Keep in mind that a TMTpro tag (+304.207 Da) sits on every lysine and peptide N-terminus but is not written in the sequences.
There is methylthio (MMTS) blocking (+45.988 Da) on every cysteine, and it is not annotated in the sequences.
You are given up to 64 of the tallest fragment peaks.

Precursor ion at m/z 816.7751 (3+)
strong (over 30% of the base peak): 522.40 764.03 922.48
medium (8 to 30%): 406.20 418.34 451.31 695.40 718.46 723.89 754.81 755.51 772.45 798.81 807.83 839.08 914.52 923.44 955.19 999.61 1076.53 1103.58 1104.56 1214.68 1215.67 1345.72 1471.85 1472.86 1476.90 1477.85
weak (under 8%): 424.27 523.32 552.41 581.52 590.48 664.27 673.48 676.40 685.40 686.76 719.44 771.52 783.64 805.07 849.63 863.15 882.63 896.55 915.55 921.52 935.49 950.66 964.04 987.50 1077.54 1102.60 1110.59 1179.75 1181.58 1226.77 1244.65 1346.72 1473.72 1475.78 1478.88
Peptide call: MTNTGLPGPATPAYSYAK - 99%
Elemental formula: C98[13C]14H176N22[15N]4O32S; Calculated monoisotopic mass: 2447.3016 Da; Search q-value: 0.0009; Source protein: CTTNBP2 N-terminal-like protein (CTTNBP2NL, Q9P2B4); Position in protein: 330-347; Taxon: Homo sapiens; Measured neutral mass: 2447.303 Da; Order not fixed by the main ion series: M1-L6, P7-G8, P9-A10, P12-A13
Assignments: 451.31 (y1) | 522.40 (y2) | 523.32 (y2 iso1) | 552.41 (y7++) | 673.48 (b11++) | 685.40 (y3) | 764.03 (y12++) | 772.45 (y4) | 839.08 (b14++) | 882.63 (b15++) | 922.48 (b6) | 923.44 (b6 iso1) | 935.49 (y5) | 955.19 (b16-H2O++) | 964.04 (b16++) | 999.61 (b17++) | 1076.53 (b8) | 1077.54 (b8 iso1) | 1103.58 (y7) | 1104.56 (y7 iso1) | 1244.65 (b10) | 1345.72 (b11) | 1346.72 (b11 iso1)

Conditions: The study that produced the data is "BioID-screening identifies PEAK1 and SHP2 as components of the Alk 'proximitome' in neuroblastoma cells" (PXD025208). Sampled organism(s): Homo sapiens. Experimental condition: strain: neuroblastoma cell line expressing inducible ALK-BirA*; material: cells; extract: streptavidin pull-down of biotinylated proteins. Protease: trypsin. MS2 spectra: CID, acquired on Orbitrap Fusion Lumos. Low-resolution MS/MS; allow 0.5 m/z on fragment masses.